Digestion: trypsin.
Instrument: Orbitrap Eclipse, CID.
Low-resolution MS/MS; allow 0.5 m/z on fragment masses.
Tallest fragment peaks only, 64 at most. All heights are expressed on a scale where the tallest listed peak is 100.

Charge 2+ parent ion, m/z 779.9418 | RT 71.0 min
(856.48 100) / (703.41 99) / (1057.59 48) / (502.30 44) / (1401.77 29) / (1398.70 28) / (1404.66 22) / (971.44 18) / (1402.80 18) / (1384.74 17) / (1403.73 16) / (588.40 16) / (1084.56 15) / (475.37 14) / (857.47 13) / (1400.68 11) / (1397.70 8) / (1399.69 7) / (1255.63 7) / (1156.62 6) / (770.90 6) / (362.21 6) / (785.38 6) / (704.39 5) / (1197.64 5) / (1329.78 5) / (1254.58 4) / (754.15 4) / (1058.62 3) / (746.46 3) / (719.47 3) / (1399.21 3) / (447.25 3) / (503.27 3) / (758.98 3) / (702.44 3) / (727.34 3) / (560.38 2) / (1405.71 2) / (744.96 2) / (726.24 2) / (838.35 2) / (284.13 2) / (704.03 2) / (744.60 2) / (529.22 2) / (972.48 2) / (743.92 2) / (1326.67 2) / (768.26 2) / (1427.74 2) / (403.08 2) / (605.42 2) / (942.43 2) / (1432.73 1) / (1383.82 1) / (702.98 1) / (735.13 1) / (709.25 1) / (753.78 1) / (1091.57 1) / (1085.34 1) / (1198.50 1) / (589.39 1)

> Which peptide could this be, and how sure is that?
1) [TMTpro]-GLIDAPADVVER | secure

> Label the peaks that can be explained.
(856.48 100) y8 / (703.41 99) b4 / (1057.59 48) b8 / (502.30 44) y4 / (1401.77 29) ? / (1398.70 28) ? / (1404.66 22) ? / (971.44 18) y9 / (1402.80 18) ? / (1384.74 17) b11 / (1403.73 16) ? / (588.40 16) b3 / (1084.56 15) y10 / (475.37 14) b2 / (857.47 13) y8 iso1 / (1400.68 11) ? / (1397.70 8) ? / (1399.69 7) ? / (1255.63 7) b10 / (1156.62 6) b9 / (770.90 6) precursor-H2O^2 / (362.21 6) b1 / (785.38 6) y7 / (704.39 5) ? / (1197.64 5) y11 / (1329.78 5) ? / (1254.58 4) ? / (754.15 4) ? / (1058.62 3) b8 iso1 / (746.46 3) a5 / (719.47 3) ? / (1399.21 3) ? / (447.25 3) a2 / (503.27 3) y4 iso1 / (758.98 3) ? / (702.44 3) ? / (727.34 3) ? / (560.38 2) a3 / (1405.71 2) ? / (744.96 2) ? / (726.24 2) ? / (838.35 2) ? / (284.13 2) ? / (704.03 2) ? / (744.60 2) ? / (529.22 2) ? / (972.48 2) y9 iso1 / (743.92 2) ? / (1326.67 2) ? / (768.26 2) ? / (1427.74 2) ? / (403.08 2) ? / (605.42 2) ? / (942.43 2) ? / (1432.73 1) ? / (1383.82 1) ? / (702.98 1) ? / (735.13 1) ? / (709.25 1) ? / (753.78 1) ? / (1091.57 1) ? / (1085.34 1) ? / (1198.50 1) y11 iso1 / (589.39 1) b3 iso1

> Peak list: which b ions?
b1, b2, b3, b4, b8, b9, b10 and b11.